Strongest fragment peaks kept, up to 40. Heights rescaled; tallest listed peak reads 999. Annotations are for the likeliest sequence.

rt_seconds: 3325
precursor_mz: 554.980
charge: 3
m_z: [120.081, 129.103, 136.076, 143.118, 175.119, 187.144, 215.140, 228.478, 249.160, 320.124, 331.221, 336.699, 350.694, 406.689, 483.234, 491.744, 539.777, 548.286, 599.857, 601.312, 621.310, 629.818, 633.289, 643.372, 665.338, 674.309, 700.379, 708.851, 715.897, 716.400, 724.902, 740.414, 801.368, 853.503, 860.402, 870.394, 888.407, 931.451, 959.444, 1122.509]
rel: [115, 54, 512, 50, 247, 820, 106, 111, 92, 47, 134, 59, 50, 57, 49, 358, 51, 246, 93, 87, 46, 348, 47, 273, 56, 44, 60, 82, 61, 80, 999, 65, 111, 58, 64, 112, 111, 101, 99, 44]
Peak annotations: 175.119: y1 +R; 331.221: y2 +R; 599.857: y10²⁺; 643.372: y11²⁺ +S; 724.902: y12²⁺ +Y; 215.140: b2 +TI; 740.414: y6-NH3; 853.503: y7-NH3; 715.897: y12-H2O²⁺; 187.144: a2; 136.076: imm(Y); 716.400: y12-H2O²⁺+i
Proposed sequence: TIYSSLQLQALNRR
Confidence in the match: 90%
Other possibilities: none found
Mods: none | Elemental formula: C72H123N23O22 | Calculated mass: 1661.9213 Da | Bond coverage: 5 of 13 | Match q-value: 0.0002 | Protein match: Homeobox protein DLX-1 (DLX1, P56177) | Residues whose order the peaks leave open: T1-I2, S5-N12

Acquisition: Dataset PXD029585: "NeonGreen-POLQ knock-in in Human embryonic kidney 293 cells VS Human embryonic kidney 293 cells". The sample under study is from Homo sapiens. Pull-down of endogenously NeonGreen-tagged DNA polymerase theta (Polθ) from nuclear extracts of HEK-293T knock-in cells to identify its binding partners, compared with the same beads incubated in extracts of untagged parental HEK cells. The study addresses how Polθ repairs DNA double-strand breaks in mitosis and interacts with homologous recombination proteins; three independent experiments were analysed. Sample details: strain: HEK-293T; material: nuclear extract; extract: mNeonGreen-Trap immunoprecipitation. The digestion used trypsin. Spectra from Orbitrap Exploris 480, fragmentation method HCD.